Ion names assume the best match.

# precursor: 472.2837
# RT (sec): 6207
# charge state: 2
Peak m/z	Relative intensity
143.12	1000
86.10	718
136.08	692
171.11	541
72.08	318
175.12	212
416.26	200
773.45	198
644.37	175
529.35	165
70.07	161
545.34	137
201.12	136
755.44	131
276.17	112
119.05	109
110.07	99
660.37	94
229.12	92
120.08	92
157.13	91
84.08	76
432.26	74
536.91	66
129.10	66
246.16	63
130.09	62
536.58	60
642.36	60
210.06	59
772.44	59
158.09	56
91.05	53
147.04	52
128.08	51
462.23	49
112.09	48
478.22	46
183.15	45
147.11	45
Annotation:
72.08  V immonium
86.10  L/I immonium
112.09  R-17 immonium
143.12  a2
158.09  y1-17
171.11  b2
175.12  y1
201.12  VE-28 internal
229.12  VE internal
246.16  y2
432.26  y3
545.34  y4
755.44  y6-18
773.45  y6
Peptide call: AVVELK[+58.0055]AR (confidence 75%)
Observed mass: 942.553 Da

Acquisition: Organisms in this study: Caenorhabditis elegans and Homo sapiens. Protein digestion was performed with trypsin. Tandem mass spectra were obtained on Q Exactive HF by means of HCD fragmentation.